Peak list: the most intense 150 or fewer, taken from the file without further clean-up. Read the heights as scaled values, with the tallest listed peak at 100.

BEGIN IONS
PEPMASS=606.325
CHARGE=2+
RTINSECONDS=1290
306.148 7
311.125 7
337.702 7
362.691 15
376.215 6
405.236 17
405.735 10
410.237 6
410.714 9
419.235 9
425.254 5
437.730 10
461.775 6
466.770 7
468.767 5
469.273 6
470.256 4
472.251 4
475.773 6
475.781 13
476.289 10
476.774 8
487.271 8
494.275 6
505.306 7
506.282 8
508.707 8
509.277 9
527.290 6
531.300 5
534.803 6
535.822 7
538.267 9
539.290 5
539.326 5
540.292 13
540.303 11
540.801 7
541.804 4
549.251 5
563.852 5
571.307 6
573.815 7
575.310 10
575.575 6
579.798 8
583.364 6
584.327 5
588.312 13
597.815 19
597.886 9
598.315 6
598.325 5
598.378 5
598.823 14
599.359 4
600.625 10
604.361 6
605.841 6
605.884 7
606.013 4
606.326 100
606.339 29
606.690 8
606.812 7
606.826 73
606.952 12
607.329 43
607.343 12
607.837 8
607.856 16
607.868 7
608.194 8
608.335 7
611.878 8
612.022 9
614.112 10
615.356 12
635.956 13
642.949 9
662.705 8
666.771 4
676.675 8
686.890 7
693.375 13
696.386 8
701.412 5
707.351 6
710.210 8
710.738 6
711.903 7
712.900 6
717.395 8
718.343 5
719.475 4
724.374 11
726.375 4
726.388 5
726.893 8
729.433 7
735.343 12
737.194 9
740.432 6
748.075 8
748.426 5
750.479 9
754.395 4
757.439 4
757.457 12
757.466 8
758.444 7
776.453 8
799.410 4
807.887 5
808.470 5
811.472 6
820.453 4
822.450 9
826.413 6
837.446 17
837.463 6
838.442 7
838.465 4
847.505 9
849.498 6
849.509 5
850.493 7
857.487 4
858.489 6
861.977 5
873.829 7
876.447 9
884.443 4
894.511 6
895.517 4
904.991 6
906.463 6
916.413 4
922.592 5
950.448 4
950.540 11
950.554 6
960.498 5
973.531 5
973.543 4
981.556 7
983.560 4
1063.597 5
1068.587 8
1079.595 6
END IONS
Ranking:
- [+42.0106]-TSSHRLLLEN, probability 0.99
PTMs: acetylation on the N-terminus; Monoisotopic mass: 1210.6306 Da; Intensity explained: 23%; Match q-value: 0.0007; Precursor neutral mass: 1210.635 Da
Annotated peaks:
306.15,b5 2+
362.69,b6 2+
410.71,b7-NH3 2+
419.24,b7 2+
466.77,b8-H2O 2+
470.26,y4-H2O
475.77,b8 2+
531.30,b9-H2O 2+
534.80,y9 2+
540.29,b9 2+
584.33,y5-NH3
597.82,parent-NH3 2+
598.32,parent-NH3 2+ M+1
606.33,parent 2+
707.35,b6-NH3
724.37,b6
740.43,y6-NH3
757.46,y6
837.46,b7
838.47,b7 M+1
894.51,y7
895.52,y7 M+1
950.54,b8
981.56,y8
1068.59,y9
1079.60,b9

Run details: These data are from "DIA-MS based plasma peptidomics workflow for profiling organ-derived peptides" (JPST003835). The material is from Mus musculus. Conditions of this sample: material: liver; extract: endogenous peptide extract. A protease was not used on the sample before the peptides were measured. Instrument = timsTOF HT.